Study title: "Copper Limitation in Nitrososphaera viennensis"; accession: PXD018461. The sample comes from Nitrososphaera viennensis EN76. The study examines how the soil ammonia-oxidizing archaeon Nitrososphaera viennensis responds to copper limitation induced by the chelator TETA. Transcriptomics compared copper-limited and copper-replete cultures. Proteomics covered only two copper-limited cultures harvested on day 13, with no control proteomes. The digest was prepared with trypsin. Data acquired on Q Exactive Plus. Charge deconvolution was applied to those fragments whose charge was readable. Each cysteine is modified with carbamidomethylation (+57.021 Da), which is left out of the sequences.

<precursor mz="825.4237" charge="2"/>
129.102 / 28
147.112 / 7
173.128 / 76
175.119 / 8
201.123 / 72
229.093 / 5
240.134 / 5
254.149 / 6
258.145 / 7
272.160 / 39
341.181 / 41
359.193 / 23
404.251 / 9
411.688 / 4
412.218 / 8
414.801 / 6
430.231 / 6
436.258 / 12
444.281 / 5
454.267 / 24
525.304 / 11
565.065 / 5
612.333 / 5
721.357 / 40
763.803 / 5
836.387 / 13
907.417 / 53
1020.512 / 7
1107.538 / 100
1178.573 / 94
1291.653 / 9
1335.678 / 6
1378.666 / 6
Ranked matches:
- SLASLASIADGMEKEK (99%)
Molecular formula: C69H120N18O26S | Theoretical neutral mass: 1648.8342 Da | Intensity explained: 89% | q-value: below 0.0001 | Species: Nitrososphaera viennensis | Measured neutral mass: 1648.833 Da
Matched peaks:
| m/z | ion |
|---|---|
| 129.10 | y1-H2O |
| 147.11 | y1 |
| 173.13 | a2 |
| 201.12 | b2 |
| 254.15 | b3-H2O |
| 258.15 | y2-H2O |
| 272.16 | b3 |
| 341.18 | b4-H2O |
| 359.19 | b4 |
| 404.25 | y3 |
| 454.27 | b5-H2O |
| 525.30 | b6-H2O |
| 612.33 | b7-H2O |
| 721.36 | y6 |
| 836.39 | y7 |
| 907.42 | y8 |
| 1020.51 | y9 |
| 1107.54 | y10 |
| 1178.57 | y11 |
| 1291.65 | y12 |